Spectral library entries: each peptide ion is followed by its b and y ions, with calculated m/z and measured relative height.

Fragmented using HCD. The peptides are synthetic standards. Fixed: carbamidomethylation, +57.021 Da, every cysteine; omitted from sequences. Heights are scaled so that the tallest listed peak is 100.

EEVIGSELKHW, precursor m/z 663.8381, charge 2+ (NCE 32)
205.097 : 8 = y1
259.092 : 100 = b2
342.156 : 53 = y2
358.161 : 40 = b3
428.719 : 8 = y7++
470.251 : 13 = y3
471.245 : 4 = b4
485.261 : 14 = y8++
534.795 : 7 = y9++
561.793 : 2 = b10++
583.335 : 8 = y4
599.317 : 2 = y10++
712.378 : 5 = y5
799.410 : 10 = y6
856.431 : 70 = y7
857.425 : 21 = b8
969.515 : 34 = y8
1068.584 : 9 = y9

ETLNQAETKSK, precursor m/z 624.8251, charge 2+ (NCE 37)
147.113 : 44 = y1
231.098 : 55 = b2
234.145 : 83 = y2
362.240 : 37 = y3
453.238 : 10 = y8++
458.225 : 5 = b4
463.287 : 68 = y4
509.780 : 9 = y9++
592.330 : 58 = y5
663.367 : 100 = y6
791.426 : 36 = y7
905.469 : 98 = y8
1018.553 : 24 = y9

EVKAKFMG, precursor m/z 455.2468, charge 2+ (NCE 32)
207.080 : 77 = y2
229.118 : 13 = b2
341.191 : 44 = y6++
352.211 : 2 = b6++
354.148 : 22 = y3
357.213 : 4 = b3
390.725 : 28 = y7++
417.731 : 13 = b7++
428.250 : 12 = b4
482.243 : 38 = y4
553.280 : 81 = y5
556.345 : 8 = b5
681.375 : 100 = y6
703.414 : 12 = b6
780.444 : 3 = y7

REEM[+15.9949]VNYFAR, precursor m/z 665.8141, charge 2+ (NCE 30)
175.119 : 100 = y1
415.194 : 29 = b3
775.340 : 14 = b6
938.404 : 14 = b7
1156.509 : 29 = b9
1174.520 : 14 = y9

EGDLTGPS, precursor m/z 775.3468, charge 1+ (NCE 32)
187.071 : 7 = b2
203.103 : 100 = y2
260.124 : 40 = y3
302.098 : 45 = b3
361.172 : 36 = y4
415.182 : 8 = b4
516.230 : 16 = b5
573.251 : 15 = b6

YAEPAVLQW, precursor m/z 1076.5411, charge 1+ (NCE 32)
205.097 : 13 = y1
235.108 : 75 = b2
333.156 : 46 = y2
364.150 : 74 = b3
446.240 : 10 = y3
461.203 : 25 = b4
532.240 : 92 = b5
631.309 : 100 = b6
713.398 : 64 = y6
744.393 : 35 = b7
872.451 : 11 = b8

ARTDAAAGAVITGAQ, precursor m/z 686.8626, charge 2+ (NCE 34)
147.076 : 100 = y1
218.114 : 33 = y2
275.135 : 15 = y3
357.680 : 10 = b8++
376.183 : 28 = y4
393.199 : 24 = b9++
442.733 : 12 = b10++
444.220 : 12 = b4
489.267 : 6 = y5
499.275 : 2 = b11++
515.257 : 4 = b5
549.799 : 4 = b12++
578.309 : 1 = b13++
586.294 : 6 = b6
657.331 : 7 = b7
714.353 : 15 = b8
785.390 : 52 = b9
884.458 : 68 = b10
997.543 : 24 = b11
1098.590 : 10 = b12
1155.612 : 12 = b13
1226.649 : 12 = b14

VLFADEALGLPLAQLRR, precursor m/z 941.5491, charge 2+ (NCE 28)
175.119 : 13 = y1
213.160 : 3 = b2
360.228 : 3 = b3
512.325 : 1 = y9++
568.867 : 2 = y10++
604.385 : 22 = y11++
668.907 : 100 = y12++
675.335 : 2 = b6
726.420 : 5 = y13++
746.372 : 7 = b7
761.939 : 3 = y14++
835.473 : 9 = y15++
853.537 : 7 = y7
859.456 : 4 = b8
892.015 : 3 = y16++
916.477 : 7 = b9
966.621 : 1 = y8
1023.642 : 6 = y9
1029.562 : 4 = b10
1136.726 : 2 = y10
1707.979 : 1 = b16

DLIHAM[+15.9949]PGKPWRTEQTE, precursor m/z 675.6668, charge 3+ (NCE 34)
148.060 : 38 = y1
229.118 : 43 = b2
249.108 : 36 = y2
342.202 : 4 = b3
349.171 : 8 = b6++
377.167 : 2 = y3
426.208 : 2 = b8++
479.261 : 35 = b4
523.749 : 23 = y8++
538.781 : 1 = b10++
550.298 : 50 = b5
587.796 : 2 = y9++
616.307 : 2 = y10++
664.833 : 17 = y11++
697.334 : 46 = b6
738.351 : 5 = y12++
760.396 : 2 = b13++
763.358 : 9 = y6
773.870 : 6 = y13++
824.917 : 5 = b14++
842.399 : 18 = y14++
851.408 : 13 = b8
888.946 : 4 = b15++
898.941 : 5 = y15++
949.437 : 12 = y7
979.503 : 3 = b9
1046.490 : 100 = y8
1174.585 : 3 = y9
1231.607 : 2 = y10
1328.659 : 11 = y11

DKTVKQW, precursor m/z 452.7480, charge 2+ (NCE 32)
205.097 : 94 = y1
244.129 : 74 = b2
333.156 : 64 = y2
345.177 : 58 = b3
395.235 : 47 = y6++
444.245 : 70 = b4
461.251 : 100 = y3
560.319 : 53 = y4
661.367 : 95 = y5
700.399 : 27 = b6

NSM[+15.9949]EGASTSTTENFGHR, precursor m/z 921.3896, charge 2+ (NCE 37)
175.119 : 58 = y1
202.082 : 26 = b2
349.118 : 20 = b3
369.199 : 22 = y3
630.311 : 43 = y5
759.353 : 33 = y6
860.401 : 25 = y7
961.449 : 50 = y8
1048.481 : 72 = y9
1149.528 : 75 = y10
1236.560 : 100 = y11
1307.597 : 25 = y12
1364.619 : 61 = y13
1493.661 : 36 = y14

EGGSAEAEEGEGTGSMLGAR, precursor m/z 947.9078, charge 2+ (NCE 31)
175.119 : 25 = y1
187.071 : 7 = b2
244.093 : 7 = b3
246.156 : 6 = y2
303.178 : 30 = y3
331.125 : 7 = b4
402.162 : 13 = b5
416.262 : 11 = y4
531.205 : 10 = b6
547.302 : 11 = y5
602.242 : 9 = b7
634.334 : 9 = y6
691.356 : 29 = y7
792.403 : 14 = y8
849.425 : 71 = y9
978.467 : 17 = y10
1035.489 : 100 = y11
1164.531 : 70 = y12
1293.574 : 57 = y13
1364.611 : 67 = y14
1493.654 : 30 = y15